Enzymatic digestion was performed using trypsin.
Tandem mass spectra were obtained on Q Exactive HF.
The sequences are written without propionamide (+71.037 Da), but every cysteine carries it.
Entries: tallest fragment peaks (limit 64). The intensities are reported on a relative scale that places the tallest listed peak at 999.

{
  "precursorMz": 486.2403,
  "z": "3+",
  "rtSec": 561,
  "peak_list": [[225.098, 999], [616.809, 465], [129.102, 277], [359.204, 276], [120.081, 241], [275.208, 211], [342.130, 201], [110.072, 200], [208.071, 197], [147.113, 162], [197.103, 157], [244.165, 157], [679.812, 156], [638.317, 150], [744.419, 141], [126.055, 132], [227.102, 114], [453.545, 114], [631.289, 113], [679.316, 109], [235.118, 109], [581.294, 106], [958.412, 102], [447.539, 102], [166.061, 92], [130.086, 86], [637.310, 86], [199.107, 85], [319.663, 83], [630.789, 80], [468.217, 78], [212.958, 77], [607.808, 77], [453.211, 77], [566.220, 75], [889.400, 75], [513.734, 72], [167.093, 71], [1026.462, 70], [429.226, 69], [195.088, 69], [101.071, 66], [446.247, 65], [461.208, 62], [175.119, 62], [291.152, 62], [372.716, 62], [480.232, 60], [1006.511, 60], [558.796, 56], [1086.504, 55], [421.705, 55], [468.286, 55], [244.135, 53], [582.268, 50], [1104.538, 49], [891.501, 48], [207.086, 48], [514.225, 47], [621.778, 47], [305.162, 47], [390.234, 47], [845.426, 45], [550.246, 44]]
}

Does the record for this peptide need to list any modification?
No, there is none to report.

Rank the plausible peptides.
{"SHPEDFPEKDKK": 0.99}

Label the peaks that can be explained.
| m/z | ion |
|---|---|
| 147.113 | y1 |
| 275.208 | y2 |
| 390.234 | y3 |
| 744.419 | y6 |
| 372.716 | y6 2+ |
| 891.501 | y7 |
| 446.247 | y7 2+ |
| 1006.511 | y8 |
| 616.809 | y10 2+ |
| 225.098 | b2 |
| 566.220 | b5 |
| 129.102 | y1-H2O |
| 130.086 | y1-NH3 |
| 607.808 | y10-H2O 2+ |
| 207.086 | b2-H2O |
| 197.103 | a2 |
| 480.232 | precursor-H2O 3+ |
| 199.107 | internal PE-CO |
| 227.102 | internal PE |
| 235.118 | internal HP |
| 342.130 | internal PED |
| 110.072 | imm H |
| 120.081 | imm F |

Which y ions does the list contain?
y1, y2, y3, y6, y7, y8 and y10.

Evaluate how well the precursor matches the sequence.
Against the calculated m/z of 486.2404, the error is -0.2 ppm.

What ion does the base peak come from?
m/z 225.098 is labelled b2, which refers to the first 2 residues (SH), charge 1+.

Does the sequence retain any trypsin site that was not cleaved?
2, on the C-terminal side of K9 and K11.